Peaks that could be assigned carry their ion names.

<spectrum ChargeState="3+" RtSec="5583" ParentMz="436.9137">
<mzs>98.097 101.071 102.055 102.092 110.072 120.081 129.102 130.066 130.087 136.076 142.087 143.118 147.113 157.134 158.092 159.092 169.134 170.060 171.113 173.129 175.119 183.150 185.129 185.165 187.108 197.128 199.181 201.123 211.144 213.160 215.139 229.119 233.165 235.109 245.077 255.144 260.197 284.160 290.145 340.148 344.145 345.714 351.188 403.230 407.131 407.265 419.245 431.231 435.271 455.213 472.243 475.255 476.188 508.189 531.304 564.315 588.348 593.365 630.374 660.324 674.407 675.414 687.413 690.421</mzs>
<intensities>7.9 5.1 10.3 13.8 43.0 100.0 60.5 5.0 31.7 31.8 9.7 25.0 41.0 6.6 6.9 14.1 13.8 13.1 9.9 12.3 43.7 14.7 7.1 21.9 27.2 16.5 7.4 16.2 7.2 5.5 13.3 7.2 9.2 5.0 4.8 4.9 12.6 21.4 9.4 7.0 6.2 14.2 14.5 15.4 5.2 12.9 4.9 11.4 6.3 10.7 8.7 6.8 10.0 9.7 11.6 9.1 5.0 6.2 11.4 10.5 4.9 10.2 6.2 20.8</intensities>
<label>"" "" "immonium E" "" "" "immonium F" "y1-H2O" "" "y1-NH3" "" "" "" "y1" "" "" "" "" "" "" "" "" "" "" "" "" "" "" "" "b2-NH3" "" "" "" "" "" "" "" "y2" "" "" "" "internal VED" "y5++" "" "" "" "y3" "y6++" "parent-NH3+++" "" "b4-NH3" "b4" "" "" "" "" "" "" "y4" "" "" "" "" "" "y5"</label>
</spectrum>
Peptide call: KVEDFPK[Carboxymethyl]FLK (0.75); else none of these (0.25)
Precursor neutral mass: 1307.719 Da

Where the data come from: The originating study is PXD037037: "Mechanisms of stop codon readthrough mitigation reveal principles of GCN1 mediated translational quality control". The study's record names Caenorhabditis elegans and Homo sapiens. The peptides result from digestion with trypsin. Fragmentation: HCD; instrument: Q Exactive HF.